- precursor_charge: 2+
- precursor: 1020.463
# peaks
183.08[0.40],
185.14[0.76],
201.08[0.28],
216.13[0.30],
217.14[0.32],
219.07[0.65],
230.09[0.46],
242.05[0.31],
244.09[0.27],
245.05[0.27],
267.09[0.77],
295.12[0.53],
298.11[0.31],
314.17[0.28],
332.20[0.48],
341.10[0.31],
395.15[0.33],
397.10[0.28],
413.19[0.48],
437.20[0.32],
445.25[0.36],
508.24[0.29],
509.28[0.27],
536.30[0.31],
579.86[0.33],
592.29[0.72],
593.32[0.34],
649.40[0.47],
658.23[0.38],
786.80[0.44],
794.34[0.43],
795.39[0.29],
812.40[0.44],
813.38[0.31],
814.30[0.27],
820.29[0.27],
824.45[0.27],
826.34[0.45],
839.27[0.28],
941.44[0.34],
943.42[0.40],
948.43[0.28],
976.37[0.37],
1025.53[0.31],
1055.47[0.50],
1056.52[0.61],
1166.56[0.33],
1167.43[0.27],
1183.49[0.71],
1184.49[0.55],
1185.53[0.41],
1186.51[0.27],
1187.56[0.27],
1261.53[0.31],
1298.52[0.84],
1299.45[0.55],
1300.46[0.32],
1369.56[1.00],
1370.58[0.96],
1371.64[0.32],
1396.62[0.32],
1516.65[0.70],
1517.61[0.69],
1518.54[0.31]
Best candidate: YMTQFADQNFSDFLFR(+10) - 0.99
Elemental formula: C88[13C]6H128N18[15N]4O27S
Monoisotopic mass: 2038.9123 Da
Matched intensity: 44%
Cleavages seen: 12 of 15
Source protein: Nuclear pore complex protein Nup133 (NUP133, Q8WUM0)
Fragment matches:
1369.56 → y11
1370.58 → y11 M+1
1298.52 → y10
267.09 → a2
185.14 → y1
592.29 → y4
1183.49 → y9
1516.65 → y12
1517.61 → y12 M+1
1299.45 → y10 M+1
1184.49 → y9 M+1
295.12 → b2
1055.47 → y8
332.20 → y2
794.34 → y6
445.25 → y3
941.44 → y7
593.32 → y4 M+1
839.27 → b7-H2O
314.17 → y2-H2O

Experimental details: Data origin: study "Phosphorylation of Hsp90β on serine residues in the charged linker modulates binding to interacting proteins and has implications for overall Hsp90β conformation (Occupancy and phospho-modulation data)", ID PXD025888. This one is from Homo sapiens. The mass spectrometer was Orbitrap Fusion. The fragment scans are low resolution (about ±0.5 m/z).